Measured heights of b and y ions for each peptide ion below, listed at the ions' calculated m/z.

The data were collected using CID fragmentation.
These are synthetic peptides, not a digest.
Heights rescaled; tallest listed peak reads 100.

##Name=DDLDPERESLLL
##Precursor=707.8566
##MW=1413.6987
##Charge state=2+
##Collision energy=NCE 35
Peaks
* 245.186=9.0 y2
* 344.145=3.0 b3
* 459.172=9.0 b4
* 478.774=2.0 y8 2+
* 529.225=2.0 b9 2+
* 585.767=28.0 b10 2+
* 592.830=3.0 y10 2+
* 642.309=100.0 b11 2+
* 650.343=1.0 y11 2+
* 685.268=2.0 b6
* 730.446=2.0 y6
* 841.369=3.0 b7
* 956.541=21.0 y8
* 970.411=3.0 b8
* 1057.443=5.0 b9
* 1071.568=5.0 y9
* 1170.527=43.0 b10
* 1283.611=3.0 b11

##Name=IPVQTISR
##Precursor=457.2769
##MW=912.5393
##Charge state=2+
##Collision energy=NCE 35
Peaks
* 211.144=5.0 b2
* 262.151=2.0 y2
* 310.213=3.0 b3
* 352.208=2.0 y6 2+
* 375.235=2.0 y3
* 400.735=100.0 y7 2+
* 438.271=2.0 b4
* 476.283=9.0 y4
* 604.341=17.0 y5
* 703.410=15.0 y6
* 800.462=9.0 y7

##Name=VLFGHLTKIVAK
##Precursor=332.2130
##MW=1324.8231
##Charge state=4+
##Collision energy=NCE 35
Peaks
* 213.160=8.0 b2
* 215.655=1.0 y4 2+
* 303.868=1.0 y8 3+
* 317.218=3.0 y3
* 322.875=2.0 y9 3+
* 371.897=100.0 y10 3+
* 386.768=1.0 y7 2+
* 409.592=40.0 y11 3+
* 483.808=4.0 y9 2+
* 557.343=2.0 y10 2+

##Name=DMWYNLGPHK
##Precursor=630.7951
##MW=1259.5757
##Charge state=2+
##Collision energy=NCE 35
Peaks
* 247.075=9.1 b2
* 276.169=1.8 y5 2+
* 284.172=7.3 y2
* 381.224=20.0 y3
* 414.722=7.3 y7 2+
* 433.154=25.5 b3
* 438.246=40.0 y4
* 507.761=98.2 y8 2+
* 551.330=21.8 y5
* 557.742=10.9 b9 2+
* 573.282=69.1 y9 2+
* 596.217=18.2 b4
* 665.373=50.9 y6
* 710.260=7.3 b5
* 823.344=21.8 b6
* 828.436=100.0 y7
* 880.366=10.9 b7
* 977.419=1.8 b8
* 1014.516=45.5 y8
* 1114.477=25.5 b9

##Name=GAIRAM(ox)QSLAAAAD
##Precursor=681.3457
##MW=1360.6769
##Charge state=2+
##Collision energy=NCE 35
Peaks
* 205.082=2.7 y2
* 276.119=5.3 y3
* 347.156=9.3 y4
* 418.193=12.0 y5
* 469.288=4.0 b5
* 472.753=4.0 b9 2+
* 508.271=36.0 b10 2+
* 531.277=4.0 y6
* 543.790=90.7 b11 2+
* 560.774=1.3 y11 2+
* 579.308=100.0 b12 2+
* 616.324=5.3 b6
* 617.316=4.0 y12 2+
* 618.309=8.0 y7
* 744.382=10.7 b7
* 746.368=1.3 y8
* 831.414=8.0 b8
* 893.403=2.7 y9
* 944.498=40.0 b9
* 1015.535=42.7 b10
* 1086.572=18.7 b11
* 1157.609=4.0 b12

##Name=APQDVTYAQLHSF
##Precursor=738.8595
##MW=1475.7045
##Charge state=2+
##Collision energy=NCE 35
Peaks
* 253.118=2.0 y2
* 297.156=3.0 b3
* 390.177=17.0 y3
* 412.183=22.0 b4
* 483.738=20.0 y8 2+
* 503.261=13.0 y4
* 511.251=40.0 b5
* 533.272=1.0 y9 2+
* 590.785=3.0 y10 2+
* 612.299=43.0 b6
* 631.320=26.0 y5
* 654.815=12.0 y11 2+
* 656.320=48.0 b12 2+
* 702.357=47.0 y6
* 703.341=75.0 y12 2+
* 775.362=10.0 b7
* 846.399=17.0 b8
* 865.420=44.0 y7
* 966.468=100.0 y8
* 974.458=15.0 b9
* 1065.536=19.0 y9
* 1087.542=19.0 b10
* 1180.563=24.0 y10
* 1224.601=4.0 b11
* 1308.622=9.0 y11